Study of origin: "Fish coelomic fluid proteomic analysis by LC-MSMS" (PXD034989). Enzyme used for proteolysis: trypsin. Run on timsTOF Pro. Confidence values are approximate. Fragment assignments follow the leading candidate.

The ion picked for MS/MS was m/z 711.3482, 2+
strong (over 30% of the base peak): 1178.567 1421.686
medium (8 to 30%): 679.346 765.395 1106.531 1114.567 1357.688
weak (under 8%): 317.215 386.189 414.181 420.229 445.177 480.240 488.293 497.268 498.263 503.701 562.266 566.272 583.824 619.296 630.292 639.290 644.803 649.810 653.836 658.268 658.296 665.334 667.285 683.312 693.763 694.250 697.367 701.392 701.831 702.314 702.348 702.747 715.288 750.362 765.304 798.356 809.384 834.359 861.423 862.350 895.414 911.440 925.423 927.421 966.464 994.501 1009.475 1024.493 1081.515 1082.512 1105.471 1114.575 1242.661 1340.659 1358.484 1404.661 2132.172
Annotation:
317.215  y3
765.395  y7
925.423  y8
1024.493  y9
1081.515  y10
1178.567  y11
653.836  y12++
497.268  b5
1105.471  b10
701.392  y7-CH4SO
861.423  y8-CH4SO
1114.567  y11-CH4SO
1242.661  y12-CH4SO
480.240  b5-NH3
639.290  b6-H2O
679.346  precursor-CH4SO++
702.348  precursor-H2O++
1421.686  precursor
414.181  int. PGVC[Carbamidomethyl]
562.266  int. PM[Oxidation]GFL
658.268  int. PGVC[Carbamidomethyl]PM[Oxidation]
Peptide call: DKPGVC[Carbamidomethyl]PM[Oxidation]GFLGK (0.99)
Formula: C62H100N16O18S2
Mass error: -1.7 ppm
Matched intensity: 68%
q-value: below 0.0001